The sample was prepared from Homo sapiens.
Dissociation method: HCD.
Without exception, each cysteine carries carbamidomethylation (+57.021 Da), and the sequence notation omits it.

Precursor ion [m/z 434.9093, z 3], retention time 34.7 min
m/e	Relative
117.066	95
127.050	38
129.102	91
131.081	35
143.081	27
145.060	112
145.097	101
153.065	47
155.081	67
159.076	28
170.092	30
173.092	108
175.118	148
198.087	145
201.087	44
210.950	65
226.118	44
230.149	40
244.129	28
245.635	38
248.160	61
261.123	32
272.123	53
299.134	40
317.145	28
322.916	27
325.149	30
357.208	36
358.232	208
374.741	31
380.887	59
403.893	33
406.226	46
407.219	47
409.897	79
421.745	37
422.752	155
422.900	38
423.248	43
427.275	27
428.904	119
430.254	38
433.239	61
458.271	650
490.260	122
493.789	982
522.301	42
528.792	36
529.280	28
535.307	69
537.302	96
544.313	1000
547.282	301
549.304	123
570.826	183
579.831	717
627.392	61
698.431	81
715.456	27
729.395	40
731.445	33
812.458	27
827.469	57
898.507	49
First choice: GSATAAEASLLRR, 99%
PTMs: none
Precursor mass error: +0.7 ppm
Matched intensity: 75%
Protein match: Lck-interacting transmembrane adapter 1 (LIME1, Q9H400)
Residues the ladder does not order: G1-S2, A8-R12
Ion assignments:
| m/z | ion |
|---|---|
| 544.31 | y(10) 2+ |
| 493.79 | y(9) 2+ |
| 579.83 | y(11) 2+ |
| 458.27 | y(8) 2+ |
| 358.23 | y(6) 2+ |
| 570.83 | y(11)-H2O 2+ |
| 422.75 | y(7) 2+ |
| 175.12 | y(1) |
| 198.09 | b(3)-H2O |
| 428.90 | precursor-H2O 3+ |
| 145.06 | b(2) |
| 173.09 | internal AT |
| 145.10 | internal AT-CO |
| 117.07 | a(2) |
| 698.43 | y(6)-NH3 |
| 535.31 | y(10)-H2O 2+ |
| 155.08 | internal AT-H2O |
| 627.39 | y(5)-NH3 |
| 827.47 | y(7)-NH3 |
| 272.12 | internal AAE |
| 898.51 | y(8)-NH3 |
| 201.09 | internal AE |
| 226.12 | internal ATA-H2O |
| 299.13 | b(4)-H2O |
| 127.05 | b(2)-H2O |
| 131.08 | internal SA-CO |
| 317.15 | b(4) |
| 244.13 | internal ATA |
| 159.08 | internal SA |
| 715.46 | y(6) |
| 143.08 | internal AA |
| 427.28 | y(3)-NH3 |